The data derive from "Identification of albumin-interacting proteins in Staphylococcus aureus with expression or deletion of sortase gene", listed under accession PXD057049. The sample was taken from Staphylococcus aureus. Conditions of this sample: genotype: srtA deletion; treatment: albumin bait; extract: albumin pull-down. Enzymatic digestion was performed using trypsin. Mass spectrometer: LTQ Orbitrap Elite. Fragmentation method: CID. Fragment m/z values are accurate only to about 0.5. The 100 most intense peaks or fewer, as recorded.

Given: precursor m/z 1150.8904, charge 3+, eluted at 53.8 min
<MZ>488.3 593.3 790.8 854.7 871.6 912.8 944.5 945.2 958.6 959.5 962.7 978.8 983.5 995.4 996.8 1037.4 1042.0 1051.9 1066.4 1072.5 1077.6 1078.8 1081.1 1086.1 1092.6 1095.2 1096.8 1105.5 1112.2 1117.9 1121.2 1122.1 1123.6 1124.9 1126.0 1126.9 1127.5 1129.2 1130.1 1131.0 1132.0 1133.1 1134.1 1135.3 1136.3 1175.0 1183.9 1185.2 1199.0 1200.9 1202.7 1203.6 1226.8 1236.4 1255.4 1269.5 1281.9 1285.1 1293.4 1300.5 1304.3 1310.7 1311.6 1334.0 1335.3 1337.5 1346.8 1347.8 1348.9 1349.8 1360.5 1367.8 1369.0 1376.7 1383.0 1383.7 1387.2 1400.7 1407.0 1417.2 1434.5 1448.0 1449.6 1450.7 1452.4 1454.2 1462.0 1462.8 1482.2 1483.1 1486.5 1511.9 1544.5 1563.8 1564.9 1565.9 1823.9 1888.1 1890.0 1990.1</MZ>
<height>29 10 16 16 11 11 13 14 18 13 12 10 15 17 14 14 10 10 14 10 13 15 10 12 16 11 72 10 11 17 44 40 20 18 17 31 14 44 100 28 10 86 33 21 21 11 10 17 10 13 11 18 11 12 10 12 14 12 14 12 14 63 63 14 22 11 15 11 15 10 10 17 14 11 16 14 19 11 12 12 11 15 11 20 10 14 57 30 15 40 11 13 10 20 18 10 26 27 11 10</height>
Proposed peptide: RSEN[Deamidated]GVISNPFFLTPEESVYEAEALM[Oxidation]GKYR (highly likely)
Modifications: deamidation on N4 and oxidation on M26
Precursor error: +1.3 ppm
Matched intensity: 13%
Protein match: Inosine-5'-monophosphate dehydrogenase (guaB, P65169)
Position in protein: 90-119
Species: Staphylococcus aureus
Order taken from the database: R1-N4, V6-S8, P10-F11, L13-T14, P15-V19, Y20-A22, E23-R30
Explained peaks: b4 = 488.3 | y16++ = 944.5 | b9 = 958.6 | b9 isotope = 959.5 | y8 = 983.5 | y18++ = 1051.9 | y20++ or b21++ = 1199.0 | b11 = 1202.7 | y22++ = 1304.3 | y11 = 1346.8 | y25++ = 1454.2 | y26++ = 1482.2 | b14 = 1563.8 | b14 isotope = 1564.9 | y16 = 1888.1